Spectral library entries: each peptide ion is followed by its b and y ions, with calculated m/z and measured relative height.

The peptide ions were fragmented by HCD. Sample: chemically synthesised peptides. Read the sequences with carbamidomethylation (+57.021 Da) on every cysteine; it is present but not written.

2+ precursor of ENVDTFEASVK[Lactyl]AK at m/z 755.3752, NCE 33
147.113 14 y1
218.150 19 y2
244.093 100 b2
343.161 11 b3
418.266 73 y3
458.188 4 b4
517.334 17 y4
559.236 3 b5
604.366 37 y5
675.404 56 y6
804.446 58 y7
951.515 57 y8
1052.562 45 y9
1167.589 60 y10
1266.658 17 y11

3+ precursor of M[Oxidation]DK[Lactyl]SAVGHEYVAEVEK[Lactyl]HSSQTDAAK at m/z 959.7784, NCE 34
147.113 61 y1
218.150 41 y2
263.070 16 b2
289.187 53 y3
404.214 19 y4
457.705 7 b8^2
463.186 77 b3
472.725 40 y9^2
505.262 21 y5
522.227 20 b9^2
550.218 15 b4
572.783 17 y10^2
603.758 20 b10^2
621.255 8 b5
633.320 10 y6
637.305 6 y11^2
653.293 20 b11^2
686.839 9 y12^2
720.352 46 y7
751.360 7 y13^2
753.332 11 b13^2
786.879 10 y14^2
807.384 99 y8
836.413 4 y15^2
914.404 8 b8
917.945 13 y16^2
944.443 100 y9
982.466 8 y17^2
1043.446 14 b9
1050.995 13 y18^2
1079.491 41 b18^2
1079.506 41 y19^2
1129.040 17 y20^2
1144.559 37 y10
1164.559 16 y21^2
1206.510 11 b10
1208.075 30 y22^2
1273.602 45 y11
1305.578 17 b11
1372.670 28 y12
1376.615 6 b12
1501.713 18 y13
1505.658 12 b13
1572.750 31 y14
1604.726 8 b14
1671.818 19 y15
1733.769 8 b15

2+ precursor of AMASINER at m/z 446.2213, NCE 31
175.119 16 y1
203.085 37 b2
266.148 1 y4^2
274.122 4 b3
304.162 4 y2
309.664 1 y5^2
345.182 1 y6^2
361.154 1 b4
410.703 2 y7^2
418.204 9 y3
531.289 12 y4
588.281 1 b6
618.321 36 y5
689.358 100 y6
820.398 4 y7

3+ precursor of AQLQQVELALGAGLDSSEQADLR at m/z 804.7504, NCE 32
175.119 83 y1
200.103 34 b2
288.203 59 y2
313.187 23 b3
403.230 23 y3
441.246 2 b4
474.267 11 y4
569.304 5 b5
602.326 23 y5
668.373 30 b6
716.357 4 y14^2
731.368 25 y6
797.415 30 b7
808.418 2 y16^2
818.400 33 y7
905.432 37 y8
910.499 35 b8
981.536 38 b9
1020.459 100 y9
1094.620 8 b10
1133.543 15 y10
1190.565 21 y11
1261.602 18 y12
1279.700 3 b13
1318.623 36 y13
1431.707 13 y14

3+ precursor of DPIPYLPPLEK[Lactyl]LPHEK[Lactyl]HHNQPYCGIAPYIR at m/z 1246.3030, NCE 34
175.119 96 y1
213.087 100 b2
326.171 65 b3
423.224 27 b4
548.319 49 y4
586.287 39 b5
619.356 26 y5
699.371 42 b6
789.462 26 y7
1366.174 21 y21^2

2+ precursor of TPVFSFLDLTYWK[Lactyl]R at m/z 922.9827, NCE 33
175.119 39 y1
199.108 56 b2
298.176 61 b3
445.245 19 b4
561.314 19 y3
724.378 17 y4
825.425 22 y5
938.509 62 y6
1053.536 67 y7
1166.620 58 y8
1313.689 42 y9
1400.721 100 y10
1547.789 85 y11
1646.858 15 y12

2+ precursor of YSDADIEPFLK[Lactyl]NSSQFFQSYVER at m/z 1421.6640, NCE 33
175.119 89 y1
251.103 35 b2
304.162 33 y2
366.130 51 b3
403.230 45 y3
437.167 17 b4
552.194 100 b5
566.293 36 y4
653.325 64 y5
665.278 23 b6
781.384 64 y6
794.320 11 b7
928.452 69 y7
1025.007 15 y16^2
1075.521 60 y8
1151.526 10 b10
1203.579 32 y9
1203.584 32 y19^2
1290.611 51 y10
1377.643 69 y11
1491.686 88 y12
1691.802 50 y13
1804.886 19 y14

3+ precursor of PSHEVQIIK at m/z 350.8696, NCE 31
147.113 100 y1
161.579 8 b3^2
185.092 2 b2
187.144 3 y3^2
226.100 26 b4^2
260.197 44 y2
275.635 15 b5^2
300.708 2 y5^2
322.151 17 b3
339.664 37 b6^2
373.281 23 y3
396.206 5 b7^2
433.758 6 y7^2
451.194 56 b4
452.748 1 b8^2
477.274 30 y8^2
501.340 19 y4
550.262 24 b5
600.408 9 y5
678.321 35 b6
729.451 7 y6
791.405 10 b7

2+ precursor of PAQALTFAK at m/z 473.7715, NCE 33
147.113 100 y1
169.097 32 b2
218.150 17 y2
297.156 35 b3
365.218 17 y3
368.193 12 b4
466.266 30 y4
579.350 11 y5
650.387 33 y6
778.446 27 y7
849.483 44 y8

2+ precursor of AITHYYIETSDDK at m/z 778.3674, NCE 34
147.113 30 y1
185.128 21 b2
262.140 68 y2
286.176 6 b3
377.167 17 y3
423.235 31 b4
464.199 36 y4
565.246 49 y5
586.298 31 b5
635.783 28 y10^2
686.307 9 y11^2
694.289 39 y6
749.362 25 b6
807.373 36 y7
862.446 10 b7
970.436 73 y8
991.488 10 b8
1133.500 100 y9
1270.559 17 y10
1371.606 13 y11

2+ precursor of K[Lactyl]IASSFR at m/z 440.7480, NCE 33
175.119 21 y1
314.207 4 b2
322.187 2 y2
385.245 2 b3
409.219 3 y3
496.251 15 y4
567.289 100 y5
680.373 25 y6

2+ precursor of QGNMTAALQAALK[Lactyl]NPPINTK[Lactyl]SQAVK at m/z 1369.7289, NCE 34
147.113 1 y1
300.130 5 b3
317.218 3 y3
431.171 2 b4
532.309 6 y5
603.255 4 b6
674.293 4 b7
732.425 5 y6
787.377 4 b8
833.473 7 y7
915.435 4 b9
947.516 14 y8
986.472 4 b10
1057.510 3 b11
1060.600 2 y9
1157.652 10 y10
1170.594 4 b12
1254.705 100 y11
1368.748 23 y12
1568.864 8 y13
1681.948 4 y14
1752.985 7 y15
1824.023 4 y16